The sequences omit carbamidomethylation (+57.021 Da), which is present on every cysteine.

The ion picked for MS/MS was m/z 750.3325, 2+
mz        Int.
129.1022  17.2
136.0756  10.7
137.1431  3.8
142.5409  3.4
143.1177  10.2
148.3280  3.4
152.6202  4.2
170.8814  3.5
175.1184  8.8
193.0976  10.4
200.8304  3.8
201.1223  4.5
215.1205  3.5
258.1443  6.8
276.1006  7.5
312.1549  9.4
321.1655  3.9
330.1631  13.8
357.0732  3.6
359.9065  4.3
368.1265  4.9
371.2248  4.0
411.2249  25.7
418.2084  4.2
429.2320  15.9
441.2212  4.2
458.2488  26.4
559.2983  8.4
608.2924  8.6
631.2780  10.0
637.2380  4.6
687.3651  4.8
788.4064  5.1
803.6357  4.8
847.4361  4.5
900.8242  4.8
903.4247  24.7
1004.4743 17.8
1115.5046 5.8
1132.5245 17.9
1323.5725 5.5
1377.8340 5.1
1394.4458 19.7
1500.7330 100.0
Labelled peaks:
- 175.1184: y1
- 458.2488: y3
- 559.2983: y4
- 687.3651: y5
- 788.4064: y6
- 903.4247: y7
- 1004.4743: y8
- 1132.5245: y9
- 368.1265: b3
- 441.2212: y3-NH3
- 1115.5046: y9-NH3
- 631.2780: y10-H2O²⁺
- 193.0976: a2
- 136.0756: imm Y
ID: GYM(+15.99)QTDTQTPWR
Chance of being right: 0.99
Modified residues: oxidation on M3; Molecular formula: C64H94N18O22S; Precursor error: -0.4 ppm; Intensity explained: 34%; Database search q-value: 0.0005; Neutral mass: 1498.650 Da; Order not fixed by the main ion series: G1-M3, P10-W11

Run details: Sample organism: Flavobacterium johnsoniae. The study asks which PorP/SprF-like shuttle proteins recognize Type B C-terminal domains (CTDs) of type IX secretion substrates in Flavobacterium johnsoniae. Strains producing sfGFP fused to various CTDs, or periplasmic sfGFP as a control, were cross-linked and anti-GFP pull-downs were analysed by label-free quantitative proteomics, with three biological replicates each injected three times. Recorded for this sample: strain: CJ1827 (streptomycin-resistant derivative of ATCC 17061); material: cell lysate; medium: Casitone Yeast Extract (CYE); extract: anti-GFP co-immunoprecipitation after DSSO cross-linking. Proteins were cut into peptides with trypsin. What were the spectra measured on? Q Exactive Plus. Fragment m/z values are singly charged equivalents where a charge could be assigned, and as recorded otherwise.